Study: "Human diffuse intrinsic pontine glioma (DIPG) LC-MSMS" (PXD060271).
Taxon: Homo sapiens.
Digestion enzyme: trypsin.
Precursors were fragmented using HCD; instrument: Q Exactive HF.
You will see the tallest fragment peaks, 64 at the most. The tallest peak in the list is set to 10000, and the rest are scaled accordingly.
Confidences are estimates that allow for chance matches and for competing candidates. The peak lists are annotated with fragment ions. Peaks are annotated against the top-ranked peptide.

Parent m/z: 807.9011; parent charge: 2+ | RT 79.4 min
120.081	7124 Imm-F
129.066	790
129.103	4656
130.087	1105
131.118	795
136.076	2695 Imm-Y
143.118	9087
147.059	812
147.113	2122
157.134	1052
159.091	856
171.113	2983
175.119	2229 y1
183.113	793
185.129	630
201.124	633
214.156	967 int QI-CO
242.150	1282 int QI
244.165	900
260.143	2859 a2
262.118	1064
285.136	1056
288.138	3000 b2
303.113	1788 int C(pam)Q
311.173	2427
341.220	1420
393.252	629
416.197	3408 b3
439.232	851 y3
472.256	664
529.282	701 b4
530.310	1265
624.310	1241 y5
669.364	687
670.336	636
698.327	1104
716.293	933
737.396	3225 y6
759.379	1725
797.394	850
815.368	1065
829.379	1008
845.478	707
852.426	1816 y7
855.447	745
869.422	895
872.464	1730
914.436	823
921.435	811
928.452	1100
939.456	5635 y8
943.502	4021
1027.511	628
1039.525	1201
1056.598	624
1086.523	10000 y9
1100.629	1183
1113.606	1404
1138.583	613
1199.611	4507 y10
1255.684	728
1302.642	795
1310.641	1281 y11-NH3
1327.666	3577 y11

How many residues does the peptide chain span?
13 amino acid residues.

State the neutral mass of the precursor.
The expression (m/z − 1.00728) × 2 evaluates to 1613.788 Da.

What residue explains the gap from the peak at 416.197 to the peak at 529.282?
Delta = 113.085; match: leucine or isoleucine (L/I) (residue mass 113.084).

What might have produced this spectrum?
LC(pam)QIFSDLNATYR
Conf.: 99%

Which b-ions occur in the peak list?
b2, b3 and b4.